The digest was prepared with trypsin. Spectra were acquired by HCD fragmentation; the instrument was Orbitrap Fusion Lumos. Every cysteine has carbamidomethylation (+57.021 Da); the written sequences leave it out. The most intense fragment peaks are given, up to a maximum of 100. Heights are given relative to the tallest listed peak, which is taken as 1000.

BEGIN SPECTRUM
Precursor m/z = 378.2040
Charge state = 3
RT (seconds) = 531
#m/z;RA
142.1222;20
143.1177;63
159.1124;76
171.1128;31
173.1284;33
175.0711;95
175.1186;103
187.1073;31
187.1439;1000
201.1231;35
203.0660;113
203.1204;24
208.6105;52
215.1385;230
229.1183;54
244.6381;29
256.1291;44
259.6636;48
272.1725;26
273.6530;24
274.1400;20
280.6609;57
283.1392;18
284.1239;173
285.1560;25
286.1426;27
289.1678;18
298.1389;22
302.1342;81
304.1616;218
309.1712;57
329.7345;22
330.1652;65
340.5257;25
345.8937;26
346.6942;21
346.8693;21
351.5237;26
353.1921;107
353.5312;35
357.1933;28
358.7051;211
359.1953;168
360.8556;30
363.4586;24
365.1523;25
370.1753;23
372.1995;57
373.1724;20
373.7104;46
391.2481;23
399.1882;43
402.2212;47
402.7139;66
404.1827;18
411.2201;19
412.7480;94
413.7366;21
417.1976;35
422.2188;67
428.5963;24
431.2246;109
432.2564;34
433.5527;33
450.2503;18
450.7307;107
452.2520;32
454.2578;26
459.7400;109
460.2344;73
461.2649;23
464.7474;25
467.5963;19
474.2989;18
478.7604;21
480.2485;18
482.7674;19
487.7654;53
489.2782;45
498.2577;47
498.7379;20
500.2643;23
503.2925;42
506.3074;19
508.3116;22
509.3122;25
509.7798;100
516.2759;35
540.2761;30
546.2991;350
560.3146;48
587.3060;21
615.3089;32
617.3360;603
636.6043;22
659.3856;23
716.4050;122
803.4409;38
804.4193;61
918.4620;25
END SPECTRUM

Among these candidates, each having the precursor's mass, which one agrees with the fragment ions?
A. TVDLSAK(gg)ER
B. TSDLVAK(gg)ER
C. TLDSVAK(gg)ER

C

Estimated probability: 0.99
Peaks accounted for: 175.1186 (y_1); 304.1616 (y_2); 546.2991 (y_3); 273.6530 (y_3^2); 617.3360 (y_4); 309.1712 (y_4^2); 716.4050 (y_5); 358.7051 (y_5^2); 803.4409 (y_6); 402.2212 (y_6^2); 918.4620 (y_7); 459.7400 (y_7^2); 215.1385 (b_2); 330.1652 (b_3); 417.1976 (b_4); 587.3060 (b_6); 450.7307 (y_7-H2O^2); 399.1882 (b_4-H2O); 498.2577 (b_5-H2O); 187.1439 (a_2); 372.1995 (p-H2O^3); 143.1177 (VA-CO internal); 159.1124 (SV-CO internal); 171.1128 (VA internal); 175.0711 (DS-CO internal); 187.1073 (SV internal); 201.1231 (LD-CO internal); 203.0660 (DS internal); 229.1183 (LD internal); 284.1239 (DSV-H2O internal); 302.1342 (DSV internal); 373.1724 (DSVA internal)